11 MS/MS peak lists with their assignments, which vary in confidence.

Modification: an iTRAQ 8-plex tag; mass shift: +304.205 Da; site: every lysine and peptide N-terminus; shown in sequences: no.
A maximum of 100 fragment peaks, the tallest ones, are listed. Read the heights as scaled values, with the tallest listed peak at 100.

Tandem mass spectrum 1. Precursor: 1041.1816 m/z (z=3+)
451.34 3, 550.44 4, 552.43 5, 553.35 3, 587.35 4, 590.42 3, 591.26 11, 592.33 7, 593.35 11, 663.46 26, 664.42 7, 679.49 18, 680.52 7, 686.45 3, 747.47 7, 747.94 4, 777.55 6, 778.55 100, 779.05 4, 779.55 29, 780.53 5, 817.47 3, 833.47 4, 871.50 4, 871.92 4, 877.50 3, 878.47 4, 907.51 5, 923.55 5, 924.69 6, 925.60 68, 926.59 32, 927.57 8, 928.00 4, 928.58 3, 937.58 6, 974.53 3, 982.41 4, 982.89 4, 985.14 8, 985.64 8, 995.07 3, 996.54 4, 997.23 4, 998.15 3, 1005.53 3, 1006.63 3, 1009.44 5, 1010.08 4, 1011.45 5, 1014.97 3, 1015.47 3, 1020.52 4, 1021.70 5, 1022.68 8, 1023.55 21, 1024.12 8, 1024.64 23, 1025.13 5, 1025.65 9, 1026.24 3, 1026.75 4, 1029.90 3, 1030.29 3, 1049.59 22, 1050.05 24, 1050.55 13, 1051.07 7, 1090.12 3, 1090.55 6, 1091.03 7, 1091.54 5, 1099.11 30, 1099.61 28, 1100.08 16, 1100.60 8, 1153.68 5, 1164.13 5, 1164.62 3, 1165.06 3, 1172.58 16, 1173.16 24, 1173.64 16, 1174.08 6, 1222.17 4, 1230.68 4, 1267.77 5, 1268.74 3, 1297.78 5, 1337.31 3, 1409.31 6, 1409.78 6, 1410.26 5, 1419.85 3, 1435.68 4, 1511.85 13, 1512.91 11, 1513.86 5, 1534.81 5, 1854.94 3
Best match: NMIPFDQM(ox)TIDDLNEVFPETK
Posterior probability: 75%
Close rivals: NM(ox)IPFDQMTIDDLNEVFPETK (25%)
Protein: ATP synthase peripheral stalk subunit d, mitochondrial (Atp5pd, P31399)
Fragment assignments for the leading candidate: y4 778.55, y5 925.60, y5+i 926.59, b16^2 or y16-H2O^2 1099.11, b3 663.46, y6 1024.64, b15^2 1049.59, b17^2 or y17-H2O^2 1172.58, b10 1511.85, b10+i 1512.91, b6 1022.68, b14^2 985.14, y2 552.43, y7 1153.68, b8 1297.78, y8 1267.77, b12^2 871.50, b13^2 928.00, b2 550.44, y8+i 1268.74, y1 451.34, b13 1854.94, y6-H2O 1006.63, b6-NH3 1005.53

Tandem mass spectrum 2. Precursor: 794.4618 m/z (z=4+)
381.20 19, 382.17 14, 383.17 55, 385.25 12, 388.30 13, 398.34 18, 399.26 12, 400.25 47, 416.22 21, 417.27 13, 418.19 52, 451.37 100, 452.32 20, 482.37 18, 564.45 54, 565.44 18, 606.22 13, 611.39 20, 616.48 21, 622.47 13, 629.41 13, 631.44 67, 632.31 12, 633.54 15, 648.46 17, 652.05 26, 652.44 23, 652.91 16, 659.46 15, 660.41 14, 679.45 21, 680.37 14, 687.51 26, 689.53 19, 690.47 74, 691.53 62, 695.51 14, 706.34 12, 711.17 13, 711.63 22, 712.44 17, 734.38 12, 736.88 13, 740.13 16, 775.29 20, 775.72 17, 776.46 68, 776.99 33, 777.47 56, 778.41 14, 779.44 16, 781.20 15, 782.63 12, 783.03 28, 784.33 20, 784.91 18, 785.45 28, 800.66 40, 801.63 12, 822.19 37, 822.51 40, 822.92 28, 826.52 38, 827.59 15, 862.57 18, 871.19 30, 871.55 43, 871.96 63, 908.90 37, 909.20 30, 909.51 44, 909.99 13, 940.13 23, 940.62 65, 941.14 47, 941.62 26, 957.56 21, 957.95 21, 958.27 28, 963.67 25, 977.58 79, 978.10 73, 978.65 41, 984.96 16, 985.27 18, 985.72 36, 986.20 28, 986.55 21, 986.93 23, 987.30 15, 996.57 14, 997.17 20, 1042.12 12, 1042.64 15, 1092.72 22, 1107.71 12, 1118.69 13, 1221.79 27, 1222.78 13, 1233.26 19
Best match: VLVALYEEPEKPTSALDFLK
Posterior probability: 99%
Mass error: -5.5 ppm
Share of listed intensity explained: 23%
Protein: RCG31143 (Mycbp, A6IS38)
Fragment assignments: y1 451.37, y12^2 977.58, b11^2 940.62, y2 564.45, b5 800.66, y4 826.52, b8 1221.79, b4 687.51, b6 963.67, y3 711.63, b7 1092.72, b3 616.48, y1+i 452.32, y2+i 565.44, y4+i 827.59, b15^2 1118.69, b8+i 1222.78, b5+i 801.63, b5-H2O 782.63, y13^2 1042.12

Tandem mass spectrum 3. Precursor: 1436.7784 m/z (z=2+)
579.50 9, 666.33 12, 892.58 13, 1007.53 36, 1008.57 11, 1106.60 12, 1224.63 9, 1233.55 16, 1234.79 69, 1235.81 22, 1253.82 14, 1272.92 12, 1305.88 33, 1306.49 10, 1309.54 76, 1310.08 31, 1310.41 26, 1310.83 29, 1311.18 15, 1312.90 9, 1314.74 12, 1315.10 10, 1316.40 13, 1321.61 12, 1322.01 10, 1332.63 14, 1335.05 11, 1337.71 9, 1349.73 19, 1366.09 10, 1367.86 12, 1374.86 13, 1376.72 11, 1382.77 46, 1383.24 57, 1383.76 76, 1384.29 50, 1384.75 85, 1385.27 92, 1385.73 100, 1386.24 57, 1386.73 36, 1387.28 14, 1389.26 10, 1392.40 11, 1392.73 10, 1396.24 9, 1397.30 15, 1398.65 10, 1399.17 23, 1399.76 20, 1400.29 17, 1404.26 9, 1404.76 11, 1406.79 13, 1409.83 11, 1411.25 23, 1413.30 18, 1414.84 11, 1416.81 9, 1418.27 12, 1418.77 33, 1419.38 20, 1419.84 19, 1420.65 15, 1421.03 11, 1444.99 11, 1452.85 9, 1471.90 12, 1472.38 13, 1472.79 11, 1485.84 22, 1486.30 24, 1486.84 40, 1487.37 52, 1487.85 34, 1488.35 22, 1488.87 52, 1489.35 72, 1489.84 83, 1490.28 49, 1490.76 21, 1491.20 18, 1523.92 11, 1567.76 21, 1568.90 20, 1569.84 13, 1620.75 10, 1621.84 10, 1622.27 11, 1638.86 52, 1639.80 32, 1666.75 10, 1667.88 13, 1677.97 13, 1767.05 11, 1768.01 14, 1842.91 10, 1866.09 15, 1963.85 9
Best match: DMDLIDVNEAFAPQFLAVQK
Posterior probability: 90%
Mass error: +4.2 ppm
Share of listed intensity explained: 19%
Protein: 3-ketoacyl-CoA thiolase, mitochondrial (Acaa2, P13437)
Fragment assignments: y8 1234.79, b12 1638.86, b6 1007.53, y9 1305.88, b12+i 1639.80, y8+i 1235.81, b11 1567.76, b11+i 1568.90, b9 1349.73, y14 1866.09, b9-NH3 1332.63, y13+i 1768.01, b5 892.58, b3 666.33, a9 1321.61, b7 1106.60, y11 1523.92, y13 1767.05, b6+i 1008.57, b12-H2O 1620.75, y10 1452.85, y2 579.50

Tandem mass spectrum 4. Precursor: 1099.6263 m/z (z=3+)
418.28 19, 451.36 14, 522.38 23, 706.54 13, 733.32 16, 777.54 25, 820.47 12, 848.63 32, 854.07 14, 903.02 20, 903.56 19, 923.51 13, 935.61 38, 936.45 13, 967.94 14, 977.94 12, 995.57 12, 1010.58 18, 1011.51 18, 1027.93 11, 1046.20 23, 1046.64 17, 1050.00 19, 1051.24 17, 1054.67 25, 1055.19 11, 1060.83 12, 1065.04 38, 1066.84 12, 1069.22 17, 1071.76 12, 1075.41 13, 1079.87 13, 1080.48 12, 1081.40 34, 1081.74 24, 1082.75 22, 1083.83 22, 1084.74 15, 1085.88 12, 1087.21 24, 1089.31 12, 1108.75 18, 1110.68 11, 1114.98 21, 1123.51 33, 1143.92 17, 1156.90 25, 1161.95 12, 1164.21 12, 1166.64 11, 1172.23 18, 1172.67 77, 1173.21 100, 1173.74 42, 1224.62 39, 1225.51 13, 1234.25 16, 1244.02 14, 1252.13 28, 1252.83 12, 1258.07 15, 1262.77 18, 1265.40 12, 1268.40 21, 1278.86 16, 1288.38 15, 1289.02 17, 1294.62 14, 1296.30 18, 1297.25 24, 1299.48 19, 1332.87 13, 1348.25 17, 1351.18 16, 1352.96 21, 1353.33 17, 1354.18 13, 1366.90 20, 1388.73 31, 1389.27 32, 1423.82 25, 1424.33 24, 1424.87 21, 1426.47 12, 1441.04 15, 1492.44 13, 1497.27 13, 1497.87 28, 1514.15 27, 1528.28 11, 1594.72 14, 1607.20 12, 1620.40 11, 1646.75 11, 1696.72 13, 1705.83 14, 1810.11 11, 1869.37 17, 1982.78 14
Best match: LPAFSPPATYSAVVVSGAAATVSAALAAK
Posterior probability: 90%
Mass error: -2.1 ppm
Share of listed intensity explained: 27%
Protein: PDZ and LIM domain 5 (Pdlim5, A0A8I6ADM7)
Fragment assignments: b22-H2O^2 1172.67, y7 935.61, b20^2 1081.40, b21-H2O^2 1123.51, y6 848.63, b27^2 1388.73, y5 777.54, b28^2 1423.82, y2 522.38, b19^2 1046.20, b26^2 1352.96, b15^2 903.02, b1 418.28, b18^2 1010.58, b25^2 1296.30, b4 733.32, y1 451.36, b14 1705.83, y7+i 936.45, y4 706.54, b5 820.47

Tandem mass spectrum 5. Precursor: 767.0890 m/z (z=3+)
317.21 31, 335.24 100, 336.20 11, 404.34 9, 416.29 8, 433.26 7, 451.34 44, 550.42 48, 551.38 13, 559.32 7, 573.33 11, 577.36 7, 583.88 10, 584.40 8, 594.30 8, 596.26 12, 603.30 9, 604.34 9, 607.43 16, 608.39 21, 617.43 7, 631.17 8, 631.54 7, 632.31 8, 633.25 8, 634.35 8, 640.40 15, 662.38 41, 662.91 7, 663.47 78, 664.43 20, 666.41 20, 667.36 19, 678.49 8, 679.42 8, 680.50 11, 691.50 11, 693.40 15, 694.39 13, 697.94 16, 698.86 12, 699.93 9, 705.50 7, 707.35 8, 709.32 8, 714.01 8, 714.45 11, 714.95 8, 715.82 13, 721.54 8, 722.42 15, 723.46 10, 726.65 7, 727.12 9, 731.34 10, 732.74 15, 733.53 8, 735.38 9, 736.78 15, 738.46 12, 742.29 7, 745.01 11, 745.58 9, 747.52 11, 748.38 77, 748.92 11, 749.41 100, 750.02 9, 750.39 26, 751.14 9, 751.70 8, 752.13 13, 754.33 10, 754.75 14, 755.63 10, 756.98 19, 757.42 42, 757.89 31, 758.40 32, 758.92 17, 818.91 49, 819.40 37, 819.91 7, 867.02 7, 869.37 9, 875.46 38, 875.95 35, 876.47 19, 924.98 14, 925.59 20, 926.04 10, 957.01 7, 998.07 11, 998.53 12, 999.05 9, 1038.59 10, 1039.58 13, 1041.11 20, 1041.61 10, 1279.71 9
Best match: NLTEEM(ox)AGLDEIIVK
Posterior probability: 90%
Mass error: -6.5 ppm
Share of listed intensity explained: 22%
Fragment assignments: y3 663.47, b12^2 818.91, y2 550.42, y1 451.34, b13^2 875.46, y3+i 664.43, b10^2 697.94, b9^2 640.40, b14^2 924.98, y2+i 551.38, y8^2 596.26, b8^2 583.88, b6 1038.59, b9 1279.71, y1-H2O 433.26

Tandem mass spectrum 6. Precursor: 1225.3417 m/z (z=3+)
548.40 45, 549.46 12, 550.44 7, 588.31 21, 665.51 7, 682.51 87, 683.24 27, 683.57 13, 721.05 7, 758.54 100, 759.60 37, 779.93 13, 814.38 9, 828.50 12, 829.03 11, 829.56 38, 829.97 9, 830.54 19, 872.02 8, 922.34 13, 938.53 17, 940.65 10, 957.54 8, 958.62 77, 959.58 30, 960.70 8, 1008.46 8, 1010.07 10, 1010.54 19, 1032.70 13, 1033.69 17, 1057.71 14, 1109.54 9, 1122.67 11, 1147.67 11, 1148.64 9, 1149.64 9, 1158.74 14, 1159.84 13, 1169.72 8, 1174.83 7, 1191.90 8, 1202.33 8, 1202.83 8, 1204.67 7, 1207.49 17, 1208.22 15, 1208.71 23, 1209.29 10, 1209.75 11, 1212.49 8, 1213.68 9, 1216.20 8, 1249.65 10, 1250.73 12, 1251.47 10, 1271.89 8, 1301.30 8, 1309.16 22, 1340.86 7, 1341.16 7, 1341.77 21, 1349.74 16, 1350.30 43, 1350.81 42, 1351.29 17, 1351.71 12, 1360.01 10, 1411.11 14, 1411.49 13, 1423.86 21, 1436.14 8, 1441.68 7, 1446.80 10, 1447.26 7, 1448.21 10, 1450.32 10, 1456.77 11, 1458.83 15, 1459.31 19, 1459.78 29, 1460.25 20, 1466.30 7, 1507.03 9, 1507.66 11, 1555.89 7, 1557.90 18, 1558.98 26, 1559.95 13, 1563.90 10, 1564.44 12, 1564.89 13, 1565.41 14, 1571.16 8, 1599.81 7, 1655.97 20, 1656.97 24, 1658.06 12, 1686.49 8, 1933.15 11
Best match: YTLPPGVDPTLVSSSLSPEGTLTVEAPLPK
Posterior probability: 99%
Mass error: -8.0 ppm
Share of listed intensity explained: 48%
Protein: Heat shock protein beta-1 (Hspb1, P42930)
Fragment assignments: y4 758.54, b3 682.51, y6 958.62, y2 548.40, y5 829.56, y4+i 759.60, y6+i 959.58, y12 1558.98, y13+i 1656.97, b23^2 1309.16, y13 1655.97, b17^2 1010.54, b12 1557.90, b24-H2O^2 1349.74, b11 or b26^2 1458.83, y8 1158.74, y7 1057.71, b7 1032.70, y8+i 1159.84, y12^2 or b12^2 779.93, y12+i 1559.95, y13^2 828.50, y2+i 549.46, b27^2 1507.66, b8 1147.67, b22-H2O^2 1249.65, y26^2 1448.21, y6-H2O 940.65, b28^2 1563.90, b8+i 1148.64, b16-H2O^2 957.54, y14^2 872.02, b21^2 1202.33, y9 1271.89

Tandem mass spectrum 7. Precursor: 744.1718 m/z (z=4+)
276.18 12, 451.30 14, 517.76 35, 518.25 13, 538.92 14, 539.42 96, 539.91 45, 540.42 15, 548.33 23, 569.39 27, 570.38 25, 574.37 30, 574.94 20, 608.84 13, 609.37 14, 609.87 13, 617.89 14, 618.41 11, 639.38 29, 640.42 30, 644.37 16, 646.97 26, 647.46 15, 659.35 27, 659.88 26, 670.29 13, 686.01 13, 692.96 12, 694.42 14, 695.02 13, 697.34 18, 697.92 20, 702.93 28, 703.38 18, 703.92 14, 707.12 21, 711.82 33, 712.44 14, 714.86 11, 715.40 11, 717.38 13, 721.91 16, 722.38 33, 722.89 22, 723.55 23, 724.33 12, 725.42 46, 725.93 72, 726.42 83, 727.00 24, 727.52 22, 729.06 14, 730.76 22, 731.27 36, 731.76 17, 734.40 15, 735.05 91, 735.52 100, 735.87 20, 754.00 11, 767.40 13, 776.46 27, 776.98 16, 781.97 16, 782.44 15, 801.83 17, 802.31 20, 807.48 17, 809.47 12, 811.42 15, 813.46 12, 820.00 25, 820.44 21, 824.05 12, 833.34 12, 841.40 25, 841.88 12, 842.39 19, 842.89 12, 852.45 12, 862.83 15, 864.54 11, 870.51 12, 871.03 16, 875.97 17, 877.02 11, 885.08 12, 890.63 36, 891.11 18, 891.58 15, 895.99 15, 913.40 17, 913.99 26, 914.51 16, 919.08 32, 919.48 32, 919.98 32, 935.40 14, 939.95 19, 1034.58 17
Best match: AAMEVEVLSTSTGTSQPKPK
Posterior probability: 99%
Mass error: -1.3 ppm
Share of listed intensity explained: 16%
Protein: RCG48016, isoform CRA_c (C1h11orf98, A6HZX0)
Fragment assignments: y4^2 539.42, y8^2 725.93, b11^2 711.82, y12^2 913.99, y10^2 820.00, b14^2 841.40, y2 548.33, b7 1034.58, b6 935.40, y1 451.30, b15^2 885.08, y11^2 870.51

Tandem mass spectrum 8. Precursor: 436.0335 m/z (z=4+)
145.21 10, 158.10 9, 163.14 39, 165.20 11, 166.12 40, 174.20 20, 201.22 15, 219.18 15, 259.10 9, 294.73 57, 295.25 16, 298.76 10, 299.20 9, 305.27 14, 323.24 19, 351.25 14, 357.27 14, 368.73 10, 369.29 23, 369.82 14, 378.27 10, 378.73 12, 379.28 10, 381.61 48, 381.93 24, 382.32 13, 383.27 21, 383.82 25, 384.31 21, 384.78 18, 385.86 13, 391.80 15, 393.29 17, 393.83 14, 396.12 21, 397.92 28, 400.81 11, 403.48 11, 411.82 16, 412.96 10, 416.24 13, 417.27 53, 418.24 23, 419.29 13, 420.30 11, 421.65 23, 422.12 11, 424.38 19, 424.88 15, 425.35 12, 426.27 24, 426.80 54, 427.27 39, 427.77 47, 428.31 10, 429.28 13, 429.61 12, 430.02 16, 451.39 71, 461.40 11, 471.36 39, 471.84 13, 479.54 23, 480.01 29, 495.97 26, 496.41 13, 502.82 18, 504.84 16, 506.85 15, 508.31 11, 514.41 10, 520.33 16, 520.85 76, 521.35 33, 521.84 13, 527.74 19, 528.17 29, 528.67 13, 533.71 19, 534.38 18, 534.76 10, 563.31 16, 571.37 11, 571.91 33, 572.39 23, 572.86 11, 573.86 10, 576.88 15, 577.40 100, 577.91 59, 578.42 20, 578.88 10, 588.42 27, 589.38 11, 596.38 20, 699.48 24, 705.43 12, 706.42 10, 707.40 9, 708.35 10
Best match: KGFVLHK
Posterior probability: 98%
Mass error: -7.4 ppm
Share of listed intensity explained: 19%
Protein: SERPINE1 mRNA-binding protein 1 (Serbp1, Q6AXS5)
Fragment assignments: b5^2 577.40, b4^2 520.85, y1 451.39, y2^2 294.73, b3^2 471.36, y2 588.42, y6^2 502.82, y2+i 589.38, y4^2 400.81

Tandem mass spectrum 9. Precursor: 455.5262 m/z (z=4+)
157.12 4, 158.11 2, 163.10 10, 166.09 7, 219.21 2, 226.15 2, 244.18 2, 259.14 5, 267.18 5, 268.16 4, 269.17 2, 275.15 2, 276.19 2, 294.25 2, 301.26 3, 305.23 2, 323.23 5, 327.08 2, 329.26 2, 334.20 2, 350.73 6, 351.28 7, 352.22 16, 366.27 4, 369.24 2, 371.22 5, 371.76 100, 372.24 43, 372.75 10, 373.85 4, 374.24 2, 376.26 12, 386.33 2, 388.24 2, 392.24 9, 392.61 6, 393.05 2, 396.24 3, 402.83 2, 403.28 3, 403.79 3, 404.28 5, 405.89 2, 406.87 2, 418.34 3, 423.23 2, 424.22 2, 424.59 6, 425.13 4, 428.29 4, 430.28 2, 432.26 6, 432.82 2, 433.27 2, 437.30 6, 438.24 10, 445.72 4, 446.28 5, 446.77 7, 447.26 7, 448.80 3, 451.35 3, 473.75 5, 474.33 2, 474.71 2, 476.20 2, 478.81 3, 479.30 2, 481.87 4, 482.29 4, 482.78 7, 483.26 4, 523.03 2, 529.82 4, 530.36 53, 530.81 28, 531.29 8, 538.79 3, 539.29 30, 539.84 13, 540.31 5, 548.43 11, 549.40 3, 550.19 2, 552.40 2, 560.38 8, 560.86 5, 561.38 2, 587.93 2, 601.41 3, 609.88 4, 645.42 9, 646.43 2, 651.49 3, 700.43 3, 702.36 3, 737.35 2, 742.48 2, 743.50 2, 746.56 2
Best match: APQVYTIPPPK
Posterior probability: 99%
Mass error: -5.9 ppm
Share of listed intensity explained: 35%
Fragment assignments: y4^2 371.76, y2-H2O or b7-H2O^2 530.36, b7^2 539.29, b1 376.26, y2 548.43, y3 645.42, b4 700.43, b3 601.41, y2+i 549.40, y3+i 646.43

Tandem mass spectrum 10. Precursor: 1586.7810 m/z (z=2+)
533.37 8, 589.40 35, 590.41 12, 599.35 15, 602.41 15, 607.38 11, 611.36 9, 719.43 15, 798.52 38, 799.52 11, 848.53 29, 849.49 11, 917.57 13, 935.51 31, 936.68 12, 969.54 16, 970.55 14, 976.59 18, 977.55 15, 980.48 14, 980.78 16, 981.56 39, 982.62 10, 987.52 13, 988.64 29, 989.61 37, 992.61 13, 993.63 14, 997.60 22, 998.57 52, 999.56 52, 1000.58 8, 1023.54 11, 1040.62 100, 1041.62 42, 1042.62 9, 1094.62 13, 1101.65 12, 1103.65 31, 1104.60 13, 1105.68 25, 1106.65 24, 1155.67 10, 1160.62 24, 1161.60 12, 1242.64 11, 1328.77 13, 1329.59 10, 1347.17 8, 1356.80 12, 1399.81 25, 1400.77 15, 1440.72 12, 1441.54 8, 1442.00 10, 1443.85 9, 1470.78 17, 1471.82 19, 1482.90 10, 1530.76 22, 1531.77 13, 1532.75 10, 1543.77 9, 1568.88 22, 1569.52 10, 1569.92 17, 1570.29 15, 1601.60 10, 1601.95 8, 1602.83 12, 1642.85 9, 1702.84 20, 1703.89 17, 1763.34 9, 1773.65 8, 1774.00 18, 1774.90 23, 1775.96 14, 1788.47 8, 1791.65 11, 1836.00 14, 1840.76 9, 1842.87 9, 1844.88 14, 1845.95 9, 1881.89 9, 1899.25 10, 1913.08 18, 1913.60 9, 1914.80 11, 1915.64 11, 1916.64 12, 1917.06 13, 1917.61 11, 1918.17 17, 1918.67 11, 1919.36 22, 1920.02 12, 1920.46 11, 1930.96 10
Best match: VEGEESPAGPAAATASSNSDAGNPVAVQER
Posterior probability: 99%
Mass error: +7.9 ppm
Share of listed intensity explained: 45%
Protein: protein-serine/threonine phosphatase (Ppm1b, A0A0G2K7Q5)
Fragment assignments: y10 1040.62, y10+i 1041.62, y7 798.52, b8 1103.65, b6 935.51, b5 848.53, b12 1399.81, b9 1160.62, y18+i 1774.90, y15 1530.76, y17 1702.84, b18-H2O 1913.08, y18 1774.00, y17+i 1703.89, b13 1470.78, y9 969.54, b4 719.43, b12+i 1400.77, y5 602.41, y19 1844.88, b8+i 1104.60, y15+i 1531.77, b6-H2O 917.57, b11 1328.77, y13 1356.80, b6+i 936.68, b3 590.41, b9+i 1161.60, y7+i 799.52, y12 1242.64, y10-NH3 1023.54, b5+i 849.49, b18 1930.96, b11+i 1329.59, y11 1155.67, b15 1642.85, y19+i 1845.95, y14 1443.85, a14 1543.77, y16 1601.95, b2 533.37

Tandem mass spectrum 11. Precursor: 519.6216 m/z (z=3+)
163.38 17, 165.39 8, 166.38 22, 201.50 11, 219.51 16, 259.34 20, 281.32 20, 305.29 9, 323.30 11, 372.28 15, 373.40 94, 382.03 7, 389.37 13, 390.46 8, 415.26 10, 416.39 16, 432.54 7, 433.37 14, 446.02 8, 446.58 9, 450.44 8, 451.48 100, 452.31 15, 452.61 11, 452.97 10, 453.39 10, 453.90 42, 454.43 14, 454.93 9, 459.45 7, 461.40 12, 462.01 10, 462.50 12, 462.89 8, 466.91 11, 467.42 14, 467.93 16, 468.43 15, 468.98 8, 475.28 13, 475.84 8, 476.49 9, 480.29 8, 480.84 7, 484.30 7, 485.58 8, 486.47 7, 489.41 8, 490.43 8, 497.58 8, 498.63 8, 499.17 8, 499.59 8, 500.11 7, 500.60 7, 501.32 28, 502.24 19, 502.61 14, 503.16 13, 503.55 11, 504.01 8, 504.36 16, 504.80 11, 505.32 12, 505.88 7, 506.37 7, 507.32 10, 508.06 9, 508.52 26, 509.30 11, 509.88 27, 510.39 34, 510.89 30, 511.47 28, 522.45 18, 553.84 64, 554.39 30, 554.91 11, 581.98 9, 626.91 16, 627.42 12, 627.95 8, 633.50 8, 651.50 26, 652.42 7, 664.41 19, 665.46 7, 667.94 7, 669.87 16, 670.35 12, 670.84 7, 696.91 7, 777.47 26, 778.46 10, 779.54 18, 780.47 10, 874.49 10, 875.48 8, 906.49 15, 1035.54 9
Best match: TEELEEAK
Posterior probability: 90%
Mass error: -8.0 ppm
Share of listed intensity explained: 26%
Fragment assignments: y1 451.48, b7^2 553.84, b5^2 453.90, b4 777.47, y3 651.50, b3 664.41, y2 522.45, b5 906.49, y1+i 452.31, y1-H2O 433.37, b4^2 389.37, b4+i 778.46, b6 1035.54, y3-H2O 633.50, b3+i 665.46, y3+i 652.42

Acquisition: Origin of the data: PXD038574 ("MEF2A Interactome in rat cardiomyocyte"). The sample is from Rattus norvegicus. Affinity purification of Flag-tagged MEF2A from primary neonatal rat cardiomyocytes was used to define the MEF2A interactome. Anti-Flag magnetic bead IP, acidic elution, trypsin digestion, iTRAQ 6-plex labelling, pooled, C18 desalting and high-pH reversed-phase fractionation; nano-LC C18 on Orbitrap Fusion with SPS-MS3 quantification. Sample conditions: strain: Sprague Dawley; material: primary neonatal cardiomyocytes; treatment: anti-Flag immunoprecipitation; medium: DMEM/F12 with 10% fetal bovine serum; mixed conditions: 3 Flag-MEF2A transfected and 3 non-transfected control IPs. The protease used was trypsin. Run on Orbitrap Fusion, fragmented with CID. Fragment masses are of low resolution, good to about 0.5 m/z.